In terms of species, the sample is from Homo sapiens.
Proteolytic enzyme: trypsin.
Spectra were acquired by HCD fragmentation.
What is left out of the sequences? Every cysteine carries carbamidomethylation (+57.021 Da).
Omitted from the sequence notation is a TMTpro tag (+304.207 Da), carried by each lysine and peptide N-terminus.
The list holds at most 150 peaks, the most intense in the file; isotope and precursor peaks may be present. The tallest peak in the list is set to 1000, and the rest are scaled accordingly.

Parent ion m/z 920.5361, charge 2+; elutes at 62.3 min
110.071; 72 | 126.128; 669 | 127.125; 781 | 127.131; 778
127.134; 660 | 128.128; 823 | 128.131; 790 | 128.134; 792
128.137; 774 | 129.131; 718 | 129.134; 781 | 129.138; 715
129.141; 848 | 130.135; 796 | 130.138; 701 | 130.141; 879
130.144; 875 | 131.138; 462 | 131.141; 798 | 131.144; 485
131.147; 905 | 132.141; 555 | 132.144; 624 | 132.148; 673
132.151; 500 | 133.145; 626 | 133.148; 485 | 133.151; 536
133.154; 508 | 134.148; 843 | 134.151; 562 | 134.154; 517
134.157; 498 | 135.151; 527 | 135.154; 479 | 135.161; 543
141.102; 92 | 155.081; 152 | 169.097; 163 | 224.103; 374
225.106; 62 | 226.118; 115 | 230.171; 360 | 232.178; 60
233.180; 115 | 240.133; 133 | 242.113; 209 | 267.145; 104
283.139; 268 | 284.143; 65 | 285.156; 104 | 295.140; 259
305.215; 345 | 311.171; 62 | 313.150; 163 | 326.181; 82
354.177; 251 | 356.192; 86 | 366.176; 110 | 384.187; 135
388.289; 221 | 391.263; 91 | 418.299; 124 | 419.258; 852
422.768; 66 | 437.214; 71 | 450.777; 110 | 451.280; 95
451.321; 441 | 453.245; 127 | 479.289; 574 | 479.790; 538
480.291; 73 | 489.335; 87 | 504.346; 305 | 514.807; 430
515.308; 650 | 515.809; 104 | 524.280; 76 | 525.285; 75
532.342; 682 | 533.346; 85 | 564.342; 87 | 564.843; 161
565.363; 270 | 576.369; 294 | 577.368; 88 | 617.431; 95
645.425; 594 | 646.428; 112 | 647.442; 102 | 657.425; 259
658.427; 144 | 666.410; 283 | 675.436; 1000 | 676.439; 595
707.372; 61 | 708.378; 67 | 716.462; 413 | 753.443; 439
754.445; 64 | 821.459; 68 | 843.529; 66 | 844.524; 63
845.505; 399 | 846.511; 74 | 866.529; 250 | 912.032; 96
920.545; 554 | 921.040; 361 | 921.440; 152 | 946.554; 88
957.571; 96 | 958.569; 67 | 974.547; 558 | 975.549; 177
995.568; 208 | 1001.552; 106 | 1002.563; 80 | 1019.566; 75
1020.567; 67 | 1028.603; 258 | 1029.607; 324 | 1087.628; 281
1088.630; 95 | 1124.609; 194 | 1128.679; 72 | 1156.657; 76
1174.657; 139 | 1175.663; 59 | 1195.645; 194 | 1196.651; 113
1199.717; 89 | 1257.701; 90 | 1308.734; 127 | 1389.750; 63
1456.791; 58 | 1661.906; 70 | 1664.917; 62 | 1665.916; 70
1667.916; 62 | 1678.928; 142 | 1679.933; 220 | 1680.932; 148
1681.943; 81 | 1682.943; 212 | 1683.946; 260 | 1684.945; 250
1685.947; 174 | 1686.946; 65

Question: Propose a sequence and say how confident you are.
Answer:
#1 NILAEELSTNK	99%

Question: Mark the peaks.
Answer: 451.321 -> y1 +K, 565.363 -> y2 +N, 666.410 -> y3 +T, 753.443 -> y4 +S, 866.529 -> y5 +L, 995.568 -> y6 +E, 1124.609 -> y7 +E, 1195.645 -> y8 +A, 1308.734 -> y9 +L, 419.258 -> b1 +N, 532.342 -> b2 +I, 645.425 -> b3 +L, 716.462 -> b4 +A, 845.505 -> b5 +E, 974.547 -> b6 +E, 1087.628 -> b7 +L, 1174.657 -> b8 +S, 1389.750 -> b10 +TN, 1156.657 -> b8-H2O, 1257.701 -> b9-H2O, 391.263 -> a1, 504.346 -> a2, 617.431 -> a3, 946.554 -> a6, 912.032 -> precursor-NH3++, 305.215 -> whole tag, 126.128 -> tag reporter, 127.125 -> tag reporter, 127.131 -> tag reporter, 127.134 -> tag reporter, 128.128 -> tag reporter, 128.131 -> tag reporter, 128.134 -> tag reporter, 128.137 -> tag reporter, 129.131 -> tag reporter, 129.134 -> tag reporter, 129.138 -> tag reporter, 129.141 -> tag reporter, 130.135 -> tag reporter, 130.138 -> tag reporter, 130.141 -> tag reporter, 130.144 -> tag reporter, 131.138 -> tag reporter, 131.141 -> tag reporter, 131.144 -> tag reporter, 131.147 -> tag reporter, 132.141 -> tag reporter, 132.144 -> tag reporter, 132.148 -> tag reporter, 132.151 -> tag reporter, 133.145 -> tag reporter, 133.148 -> tag reporter, 133.151 -> tag reporter, 133.154 -> tag reporter, 134.148 -> tag reporter, 134.151 -> tag reporter, 134.154 -> tag reporter, 134.157 -> tag reporter, 135.151 -> tag reporter, 135.154 -> tag reporter, 135.161 -> tag reporter, 533.346 -> b2 M+1, 646.428 -> b3 M+1, 754.445 -> y4 M+1, 846.511 -> b5 M+1, 975.549 -> b6 M+1, 1088.630 -> b7 M+1, 1175.663 -> b8 M+1, 1196.651 -> y8 M+1

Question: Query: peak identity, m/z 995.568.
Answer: Identity of m/z 995.568: y6 - the last 6 residues (ELSTNK), charge 1+.

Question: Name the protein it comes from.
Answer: Progesterone-induced-blocking factor 1 (PIBF1, Q8WXW3), residues 206 to 216.